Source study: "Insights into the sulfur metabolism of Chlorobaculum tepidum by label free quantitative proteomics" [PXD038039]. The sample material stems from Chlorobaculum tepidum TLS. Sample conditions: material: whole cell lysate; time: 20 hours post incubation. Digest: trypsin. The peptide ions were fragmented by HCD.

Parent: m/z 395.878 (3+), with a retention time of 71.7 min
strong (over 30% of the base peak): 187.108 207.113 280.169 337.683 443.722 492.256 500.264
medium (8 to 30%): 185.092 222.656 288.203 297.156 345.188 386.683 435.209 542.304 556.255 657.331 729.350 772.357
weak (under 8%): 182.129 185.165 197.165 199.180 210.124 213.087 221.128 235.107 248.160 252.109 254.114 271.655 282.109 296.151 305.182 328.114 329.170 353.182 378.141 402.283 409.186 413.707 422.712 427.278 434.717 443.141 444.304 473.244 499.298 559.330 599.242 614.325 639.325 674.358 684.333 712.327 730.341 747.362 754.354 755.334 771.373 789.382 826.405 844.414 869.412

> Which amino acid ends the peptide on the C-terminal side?
Arginine, R.

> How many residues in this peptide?
It has 10 residues.

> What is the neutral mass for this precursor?
Take the m/z, subtract 1.00728, multiply what remains by 3, and you get 1184.612 Da.

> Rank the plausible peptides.
1) SVLPDDDRIR (99%)

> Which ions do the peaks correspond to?
internal PD-28 at 185.09, b2 at 187.11, internal PD at 213.09, y3^2+ at 222.66, y4-17^2+ at 271.66, y4^2+ at 280.17, y2 at 288.20, y7^3+ at 296.15, internal PDD at 328.11, y5-17^2+ at 329.17, y5^2+ at 337.68, y6-17^2+ at 386.68, y3-17 at 427.28, y7-18^2+ at 434.72, y7-17^2+ at 435.21, internal PDDD at 443.14, y7^2+ at 443.72, y3 at 444.30, y8^2+ at 500.26, y4-17 at 542.30, y4 at 559.33, internal PDDDR at 599.24, y5-17 at 657.33, y5 at 674.36, internal PDDDRI at 712.33, y6-18 at 771.37, y6-17 at 772.36, y6 at 789.38, y7-17 at 869.41